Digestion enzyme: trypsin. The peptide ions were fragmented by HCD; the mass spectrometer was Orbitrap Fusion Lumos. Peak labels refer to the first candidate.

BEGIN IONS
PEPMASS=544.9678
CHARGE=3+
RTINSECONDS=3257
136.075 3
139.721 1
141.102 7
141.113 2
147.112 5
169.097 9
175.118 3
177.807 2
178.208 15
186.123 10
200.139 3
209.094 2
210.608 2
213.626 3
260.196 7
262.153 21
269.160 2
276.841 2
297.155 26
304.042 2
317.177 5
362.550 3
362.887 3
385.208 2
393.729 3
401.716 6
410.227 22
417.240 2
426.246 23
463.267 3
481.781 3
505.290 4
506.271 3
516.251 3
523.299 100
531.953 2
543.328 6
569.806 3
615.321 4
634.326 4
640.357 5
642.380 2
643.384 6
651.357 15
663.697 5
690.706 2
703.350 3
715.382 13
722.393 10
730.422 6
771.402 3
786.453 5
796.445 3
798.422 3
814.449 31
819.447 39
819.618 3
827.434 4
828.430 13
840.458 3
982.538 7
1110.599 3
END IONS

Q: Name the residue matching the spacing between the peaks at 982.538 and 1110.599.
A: The separation is 128.061, consistent with glutamine (Q) at residue mass 128.059.

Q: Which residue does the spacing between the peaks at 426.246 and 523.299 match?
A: A gap of 97.053 fits proline (P), residue mass 97.053.

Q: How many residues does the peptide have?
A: 16 residues.

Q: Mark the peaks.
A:
175.118 → y1
426.246 → y4
213.626 → y4^2
523.299 → y5
262.153 → y5^2
651.357 → y6
722.393 → y7
819.447 → y8
410.227 → y8^2
200.139 → b2
543.328 → b5
715.382 → b7
814.449 → b8
982.538 → b10
1110.599 → b11
506.271 → y5-NH3
634.326 → y6-NH3
401.716 → y8-NH3^2
141.102 → b3-H2O^2
796.445 → b8-H2O
786.453 → a8
169.097 → int PA
297.155 → int PAQ
385.208 → int LN[Deamidated]GV

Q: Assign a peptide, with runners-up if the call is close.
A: AKVMLN[Deamidated]GVPAQPPGPR
Assignment confidence: probable

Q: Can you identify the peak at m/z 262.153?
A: The peak at m/z 262.153 is y5^2: the last 5 residues (PPGPR), charge 2+.

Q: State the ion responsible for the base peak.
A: At m/z 523.299: y5, corresponding to the last 5 residues (PPGPR), charge 1+.

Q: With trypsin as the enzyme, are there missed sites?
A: Yes: after K2 (1 in all).

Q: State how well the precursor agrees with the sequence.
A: The calculated value is m/z 544.9679, and the resulting error is -0.1 ppm.